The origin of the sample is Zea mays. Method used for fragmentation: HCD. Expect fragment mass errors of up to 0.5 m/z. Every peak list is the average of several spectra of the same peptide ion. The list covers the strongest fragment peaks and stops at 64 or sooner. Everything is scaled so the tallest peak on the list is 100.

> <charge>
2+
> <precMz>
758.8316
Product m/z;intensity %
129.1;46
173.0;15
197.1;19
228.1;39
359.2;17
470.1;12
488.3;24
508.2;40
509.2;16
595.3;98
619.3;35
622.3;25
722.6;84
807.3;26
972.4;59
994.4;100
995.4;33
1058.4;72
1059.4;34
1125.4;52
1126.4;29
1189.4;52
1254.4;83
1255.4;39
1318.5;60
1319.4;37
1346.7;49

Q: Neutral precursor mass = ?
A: 1515.649 Da = 2 × (m/z − 1.00728).

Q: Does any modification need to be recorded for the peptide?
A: Yes, this peptide has oxidation on M6.

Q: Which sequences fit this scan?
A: VVEMSM[Oxidation]NDSWFR (confident, 98%)

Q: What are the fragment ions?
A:
595.3 y4
1058.4 y8
1318.5 y10
1189.4 y9
508.2 y3
1319.4 y10 iso1
1059.4 y8 iso1
807.3 b7
509.2 y3 iso1

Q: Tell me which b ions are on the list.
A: b7.

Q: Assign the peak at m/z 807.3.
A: The peak at m/z 807.3 belongs to b7, i.e. the first 7 residues (VVEMSMN), charge 1+.